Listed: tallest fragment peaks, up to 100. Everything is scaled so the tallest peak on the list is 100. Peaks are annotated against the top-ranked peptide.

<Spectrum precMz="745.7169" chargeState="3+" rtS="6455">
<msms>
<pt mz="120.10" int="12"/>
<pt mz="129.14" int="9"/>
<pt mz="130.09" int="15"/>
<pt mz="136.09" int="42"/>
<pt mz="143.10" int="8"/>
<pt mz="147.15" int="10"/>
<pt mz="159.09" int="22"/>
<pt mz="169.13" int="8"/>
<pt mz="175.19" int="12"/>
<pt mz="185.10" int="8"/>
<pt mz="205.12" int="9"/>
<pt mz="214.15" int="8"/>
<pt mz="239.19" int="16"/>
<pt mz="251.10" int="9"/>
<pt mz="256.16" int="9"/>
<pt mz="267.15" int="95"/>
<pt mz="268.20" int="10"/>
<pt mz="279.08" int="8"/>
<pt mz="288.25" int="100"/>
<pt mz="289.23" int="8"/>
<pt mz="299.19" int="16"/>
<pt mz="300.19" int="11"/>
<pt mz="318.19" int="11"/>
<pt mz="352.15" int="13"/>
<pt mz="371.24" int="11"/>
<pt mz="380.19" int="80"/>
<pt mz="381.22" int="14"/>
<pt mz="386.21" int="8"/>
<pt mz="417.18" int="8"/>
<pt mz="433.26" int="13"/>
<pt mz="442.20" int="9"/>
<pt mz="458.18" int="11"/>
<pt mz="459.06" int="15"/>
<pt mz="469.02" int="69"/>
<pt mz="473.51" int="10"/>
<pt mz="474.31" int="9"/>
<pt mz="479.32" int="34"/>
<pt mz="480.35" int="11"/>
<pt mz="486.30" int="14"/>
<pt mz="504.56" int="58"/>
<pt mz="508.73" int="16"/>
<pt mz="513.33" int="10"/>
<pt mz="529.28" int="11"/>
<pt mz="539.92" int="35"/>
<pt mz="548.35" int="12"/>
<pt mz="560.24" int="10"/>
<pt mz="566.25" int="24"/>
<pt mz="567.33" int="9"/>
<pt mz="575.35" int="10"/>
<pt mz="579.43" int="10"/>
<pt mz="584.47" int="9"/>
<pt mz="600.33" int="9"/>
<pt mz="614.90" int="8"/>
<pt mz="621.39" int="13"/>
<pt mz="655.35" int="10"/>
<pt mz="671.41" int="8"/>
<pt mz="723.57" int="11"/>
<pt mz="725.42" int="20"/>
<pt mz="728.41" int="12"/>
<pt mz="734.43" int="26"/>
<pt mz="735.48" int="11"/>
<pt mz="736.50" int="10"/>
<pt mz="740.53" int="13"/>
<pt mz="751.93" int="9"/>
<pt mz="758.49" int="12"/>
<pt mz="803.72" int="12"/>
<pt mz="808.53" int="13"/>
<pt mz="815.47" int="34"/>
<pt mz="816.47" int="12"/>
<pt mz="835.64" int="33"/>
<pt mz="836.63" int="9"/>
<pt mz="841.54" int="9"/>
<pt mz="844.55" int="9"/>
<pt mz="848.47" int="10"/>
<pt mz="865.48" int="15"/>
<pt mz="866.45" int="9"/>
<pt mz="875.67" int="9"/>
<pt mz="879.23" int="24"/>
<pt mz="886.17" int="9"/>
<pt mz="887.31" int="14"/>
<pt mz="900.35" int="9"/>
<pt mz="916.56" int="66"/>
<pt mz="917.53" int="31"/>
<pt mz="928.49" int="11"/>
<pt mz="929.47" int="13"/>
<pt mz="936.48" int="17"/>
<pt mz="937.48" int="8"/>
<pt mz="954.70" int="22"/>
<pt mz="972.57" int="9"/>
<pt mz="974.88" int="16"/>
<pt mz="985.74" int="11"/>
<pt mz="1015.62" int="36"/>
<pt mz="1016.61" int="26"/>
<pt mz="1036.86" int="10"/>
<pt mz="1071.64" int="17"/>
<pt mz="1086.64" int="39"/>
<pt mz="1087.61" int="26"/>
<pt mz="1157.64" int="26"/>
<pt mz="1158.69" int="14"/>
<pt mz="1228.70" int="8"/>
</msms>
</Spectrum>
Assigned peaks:
175.19	y1 +R
288.25	y2 +I
474.31	y4 +AD
621.39	y5 +F
758.49	y6 +H
815.47	y7 +G
916.56	y8 +T
1015.62	y9 +V
1086.64	y10 +A
1157.64	y11 +A
579.43	y11 2+
1228.70	y12 +A
614.90	y12 2+
835.64	y17 2+
879.23	y18 2+ +S
928.49	y19 2+ +V
130.09	b1 +(fo)-T
267.15	b2 +H
380.19	b3 +L
479.32	b4 +V
734.43	b7 +SPA
865.48	b8 +M
433.26	b8 2+
936.48	b9 +A
469.02	b9 2+
504.56	b10 2+ +A
539.92	b11 2+ +A
575.35	b12 2+ +A
386.21	y3-NH3
548.35	b5-H2O
239.19	a2
120.10	imm(F)
381.22	b3 M+1
480.35	b4 M+1
735.48	b7 M+1
816.47	y7 M+1
866.45	b8 M+1
917.53	y8 M+1
937.48	b9 M+1
1016.61	y9 M+1
1087.61	y10 M+1
1158.69	y11 M+1
Sequence: (fo)-THLVSPAMAAAAAVTGHFADIR
ID confidence: 0.75
Runners-up: T(fo)HLVSPAMAAAAAVTGHFADIR (prob. 0.10)
Measured neutral mass: 2234.129 Da

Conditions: Digestion was done with trypsin. Tandem mass spectra were obtained on Orbitrap Fusion by means of HCD fragmentation. Expect fragment mass errors of up to 0.5 m/z.